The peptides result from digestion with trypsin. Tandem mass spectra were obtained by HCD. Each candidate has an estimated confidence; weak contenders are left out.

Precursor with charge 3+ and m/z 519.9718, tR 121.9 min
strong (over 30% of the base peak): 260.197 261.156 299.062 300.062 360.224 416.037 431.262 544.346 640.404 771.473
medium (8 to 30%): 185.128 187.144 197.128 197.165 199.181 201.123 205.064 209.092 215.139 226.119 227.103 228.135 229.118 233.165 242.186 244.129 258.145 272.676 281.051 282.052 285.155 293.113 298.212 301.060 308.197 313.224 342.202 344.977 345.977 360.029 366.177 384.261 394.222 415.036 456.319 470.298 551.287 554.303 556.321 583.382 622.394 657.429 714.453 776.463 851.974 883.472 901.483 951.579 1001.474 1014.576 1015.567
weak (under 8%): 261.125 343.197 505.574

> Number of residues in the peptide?
15 amino acid residues.

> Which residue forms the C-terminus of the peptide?
Lysine, K.

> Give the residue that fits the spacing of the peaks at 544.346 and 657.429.
The two peaks differ by 113.083; this matches leucine or isoleucine (L/I), residue mass 113.084.

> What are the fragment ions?
261.156: y2, 360.224: y3, 431.262: y4, 544.346: y5, 272.676: y5(2+), 657.429: y6, 714.453: y7, 771.473: y8, 242.186: b2, 470.298: b4, 583.382: b5, 640.404: b6, 394.222: b7(2+), 901.483: b9, 244.129: y2-NH3, 343.197: y3-NH3, 622.394: b6-H2O, 883.472: b9-H2O, 185.128: int(LA), 201.123: int(VE-CO), 205.064: int(GM[+15.9949]), 228.135: int(GGL), 229.118: int(VE), 285.155: int(AVN), 298.212: int(LLA), 342.202: int(IVE)

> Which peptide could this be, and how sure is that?
KIVELGM[+15.9949]GGLLAVNK
Reliability: 99%

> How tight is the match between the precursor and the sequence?
m/z (calc) = 519.9726; error = -1.6 ppm.

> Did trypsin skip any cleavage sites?
The peptide has 1, after K1.

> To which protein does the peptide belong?
Probable cytosol aminopeptidase (pepA, Q8KD74), residues 230 to 244.

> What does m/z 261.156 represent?
The ion at m/z 261.156 is y2, corresponding to the last 2 residues (NK), charge 1+.